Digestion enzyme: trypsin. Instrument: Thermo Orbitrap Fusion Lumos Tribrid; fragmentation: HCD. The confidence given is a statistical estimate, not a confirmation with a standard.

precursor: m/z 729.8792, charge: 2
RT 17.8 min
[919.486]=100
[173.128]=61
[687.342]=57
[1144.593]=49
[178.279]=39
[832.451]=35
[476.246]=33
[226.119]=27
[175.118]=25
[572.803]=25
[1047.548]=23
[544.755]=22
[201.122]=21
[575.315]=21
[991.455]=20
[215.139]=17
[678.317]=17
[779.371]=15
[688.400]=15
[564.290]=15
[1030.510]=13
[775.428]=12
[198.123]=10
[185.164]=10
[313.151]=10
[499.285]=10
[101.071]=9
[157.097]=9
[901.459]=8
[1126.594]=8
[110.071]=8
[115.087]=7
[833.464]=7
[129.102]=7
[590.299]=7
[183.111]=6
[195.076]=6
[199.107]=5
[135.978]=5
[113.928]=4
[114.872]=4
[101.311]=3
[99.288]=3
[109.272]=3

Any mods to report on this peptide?
Modifications to report: none.

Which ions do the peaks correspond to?
- 101.071: imm Q
- 173.128: a2
- 175.118: y1
- 183.111: b2-H2O
- 198.123: int(PQ-CO)
- 201.122: b2
- 226.119: int(PQ)
- 313.151: int(PQS)
- 476.246: y4
- 564.290: y11-NH3++
- 572.803: y11++
- 575.315: y5
- 688.400: y6
- 775.428: y7
- 832.451: y8
- 901.459: y9-H2O
- 919.486: y9
- 1030.510: y10-NH3
- 1047.548: y10
- 1126.594: y11-H2O
- 1144.593: y11

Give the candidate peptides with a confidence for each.
SLNPQSGSLVTAER (confident)